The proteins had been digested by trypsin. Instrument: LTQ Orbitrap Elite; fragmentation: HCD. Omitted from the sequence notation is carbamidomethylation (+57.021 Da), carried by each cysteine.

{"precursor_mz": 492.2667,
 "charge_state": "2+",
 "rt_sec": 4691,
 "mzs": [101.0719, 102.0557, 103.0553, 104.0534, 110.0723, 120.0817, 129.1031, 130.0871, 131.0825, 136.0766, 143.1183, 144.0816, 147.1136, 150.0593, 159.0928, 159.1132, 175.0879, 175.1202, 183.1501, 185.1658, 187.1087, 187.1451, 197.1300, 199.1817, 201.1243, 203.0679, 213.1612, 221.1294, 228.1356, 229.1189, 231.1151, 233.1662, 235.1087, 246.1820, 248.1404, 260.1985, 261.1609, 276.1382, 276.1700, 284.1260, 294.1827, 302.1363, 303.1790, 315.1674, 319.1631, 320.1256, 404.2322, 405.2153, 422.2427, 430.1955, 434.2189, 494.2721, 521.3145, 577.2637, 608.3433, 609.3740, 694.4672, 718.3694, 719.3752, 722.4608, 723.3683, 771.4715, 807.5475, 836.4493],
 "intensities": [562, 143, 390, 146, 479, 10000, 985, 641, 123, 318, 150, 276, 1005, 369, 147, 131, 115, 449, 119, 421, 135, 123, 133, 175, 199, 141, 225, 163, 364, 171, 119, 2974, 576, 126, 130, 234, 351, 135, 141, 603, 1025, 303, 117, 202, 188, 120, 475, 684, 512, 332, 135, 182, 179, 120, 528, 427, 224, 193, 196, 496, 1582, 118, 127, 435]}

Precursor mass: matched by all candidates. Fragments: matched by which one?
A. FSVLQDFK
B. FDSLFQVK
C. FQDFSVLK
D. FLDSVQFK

Candidate D.

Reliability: 0.99
Marked peaks: 101.0719 imm(Q) | 120.0817 imm(F) | 129.1031 y(1)-H2O | 130.0871 y(1)-NH3 | 147.1136 y(1) | 159.1132 internal-SV-CO | 187.1087 internal-SV | 201.1243 internal-LD-CO | 203.0679 internal-DS | 228.1356 internal-VQ | 229.1189 internal-LD | 233.1662 a(2) | 248.1404 internal-QF-CO | 261.1609 b(2) | 276.1382 internal-QF | 276.1700 y(2)-H2O | 284.1260 internal-DSV-H2O | 294.1827 y(2) | 302.1363 internal-DSV | 315.1674 internal-SVQ | 404.2322 y(3)-H2O | 405.2153 y(3)-NH3 | 422.2427 y(3) | 430.1955 internal-DSVQ | 521.3145 y(4) | 608.3433 y(5) | 723.3683 y(6) | 836.4493 y(7)